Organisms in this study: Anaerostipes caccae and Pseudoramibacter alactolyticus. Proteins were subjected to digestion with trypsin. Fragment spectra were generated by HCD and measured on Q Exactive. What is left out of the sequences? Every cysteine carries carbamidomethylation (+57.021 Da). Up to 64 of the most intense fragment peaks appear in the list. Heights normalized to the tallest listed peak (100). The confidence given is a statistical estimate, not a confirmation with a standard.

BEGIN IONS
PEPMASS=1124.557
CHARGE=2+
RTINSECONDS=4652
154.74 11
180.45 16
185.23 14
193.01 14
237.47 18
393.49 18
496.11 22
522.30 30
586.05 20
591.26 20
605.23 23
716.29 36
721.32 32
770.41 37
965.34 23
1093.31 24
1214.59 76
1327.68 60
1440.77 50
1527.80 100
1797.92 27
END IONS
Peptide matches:
1. DTGSFNVSILSEEVTFDIFK, 0.90
Mods: none; Theoretical neutral mass: 2247.0947 Da; Share of listed intensity explained: 61%; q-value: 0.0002; Protein match: Rubredoxin (ANACAC_00413, B0MA39); Location: 58-77; Organism: Anaerostipes caccae; Observed mass: 2247.099 Da; Order not fixed by the main ion series: D1-V7, S11-V14, T15-F16, D17-K20
Matched peaks: 522.30 y4, 770.41 y6, 1214.59 y10, 1327.68 y11, 1440.77 y12, 1527.80 y13, 721.32 b7, 605.23 b6-NH3